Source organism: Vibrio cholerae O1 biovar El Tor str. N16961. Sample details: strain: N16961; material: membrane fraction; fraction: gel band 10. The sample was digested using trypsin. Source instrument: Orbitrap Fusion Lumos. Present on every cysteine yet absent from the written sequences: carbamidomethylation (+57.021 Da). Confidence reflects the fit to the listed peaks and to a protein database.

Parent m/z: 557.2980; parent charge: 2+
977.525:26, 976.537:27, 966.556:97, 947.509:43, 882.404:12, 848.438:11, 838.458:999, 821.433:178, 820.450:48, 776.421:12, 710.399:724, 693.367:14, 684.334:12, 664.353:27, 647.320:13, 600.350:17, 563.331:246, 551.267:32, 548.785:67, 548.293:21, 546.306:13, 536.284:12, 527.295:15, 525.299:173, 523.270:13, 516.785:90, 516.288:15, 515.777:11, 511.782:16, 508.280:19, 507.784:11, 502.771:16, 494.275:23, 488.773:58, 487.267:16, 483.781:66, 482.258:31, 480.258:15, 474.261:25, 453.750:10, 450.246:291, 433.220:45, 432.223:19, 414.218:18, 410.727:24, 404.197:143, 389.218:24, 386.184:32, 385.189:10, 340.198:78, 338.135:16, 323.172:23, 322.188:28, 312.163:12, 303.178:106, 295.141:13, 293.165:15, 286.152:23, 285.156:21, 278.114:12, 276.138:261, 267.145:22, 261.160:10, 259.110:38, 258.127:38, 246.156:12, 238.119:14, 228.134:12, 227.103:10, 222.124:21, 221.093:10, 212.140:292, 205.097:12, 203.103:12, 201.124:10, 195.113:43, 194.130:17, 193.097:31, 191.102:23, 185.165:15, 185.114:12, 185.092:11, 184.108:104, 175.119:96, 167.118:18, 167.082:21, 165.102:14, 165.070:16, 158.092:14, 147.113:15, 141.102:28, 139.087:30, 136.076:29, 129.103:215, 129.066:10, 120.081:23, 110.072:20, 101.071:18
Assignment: M[Oxidation]KQFIFGAR 99%
Mods: oxidation on M1 | Precursor error: +1.2 ppm | Matched intensity: 74% | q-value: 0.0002 | From protein: Small ribosomal subunit protein uS2 (rpsB, Q9KPV2) | Precursor neutral mass: 1112.581 Da
Peak labels: 175.119: y1, 246.156: y2, 303.178: y3, 450.246: y4, 563.331: y5, 710.399: y6, 838.458: y7, 966.556: y8, 483.781: y8^2+, 276.138: b2, 404.197: b3, 551.267: b4, 664.353: b5, 158.092: y1-NH3, 286.152: y3-NH3, 433.220: y4-NH3, 546.306: y5-NH3, 693.367: y6-NH3, 821.433: y7-NH3, 212.140: b2-CH4SO, 258.127: b2-H2O, 259.110: b2-NH3, 340.198: b3-CH4SO, 386.184: b3-H2O, 487.267: b4-CH4SO, 600.350: b5-CH4SO, 647.320: b5-NH3, 523.270: a4, 525.299: parent-CH4SO^2+, 548.293: parent-H2O^2+, 548.785: parent-NH3^2+, 129.066: internal-GA, 205.097: internal-FG, 261.160: internal-FI, 389.218: internal-QFI, 536.284: internal-QFIF, 101.071: imm(Q), 120.081: imm(F)